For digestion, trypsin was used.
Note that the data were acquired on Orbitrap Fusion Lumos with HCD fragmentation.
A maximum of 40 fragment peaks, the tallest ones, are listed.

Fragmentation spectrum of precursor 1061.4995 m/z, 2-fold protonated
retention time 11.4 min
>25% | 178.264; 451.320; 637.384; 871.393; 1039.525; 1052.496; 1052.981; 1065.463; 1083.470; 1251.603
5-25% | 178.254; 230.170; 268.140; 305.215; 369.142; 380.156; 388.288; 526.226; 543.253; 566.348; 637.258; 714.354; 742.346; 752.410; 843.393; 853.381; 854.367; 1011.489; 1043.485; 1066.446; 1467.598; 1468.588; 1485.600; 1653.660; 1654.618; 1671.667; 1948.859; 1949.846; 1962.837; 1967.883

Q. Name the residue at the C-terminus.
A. Residue: lysine (K).

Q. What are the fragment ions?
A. 451.320 is y1, 566.348 is y2, 637.384 is y3, 752.410 is y4, 1039.525 is y7, 1251.603 is y9, 543.253 is b4, 742.346 is b6, 871.393 is b7, 1083.470 is b9, 1485.600 is b13, 1671.667 is b15, 268.140 is b2-NH3, 526.226 is b4-NH3, 853.381 is b7-H2O, 854.367 is b7-NH3, 1065.463 is b9-H2O, 1066.446 is b9-NH3, 1467.598 is b13-H2O, 1468.588 is b13-NH3, 1653.660 is b15-H2O, 714.354 is a6, 843.393 is a7, 1052.496 is prec-H2O^2, 1052.981 is prec-NH3^2, 305.215 is cleaved tag

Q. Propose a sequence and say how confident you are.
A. QREEQAEPDGTEDADK(+304.21) - confident, 99%

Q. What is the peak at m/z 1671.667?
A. The peak at m/z 1671.667 is assigned to b15, which represents the first 15 residues (QREEQAEPDGTEDAD), charge 1+.

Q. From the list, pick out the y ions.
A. y1, y2, y3, y4, y7 and y9.

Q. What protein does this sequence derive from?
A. Myosin-6 (Myh6, Q02566), residues 369 to 384.

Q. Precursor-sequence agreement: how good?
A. Error in ppm: +2.9 (calculated m/z 1061.4964).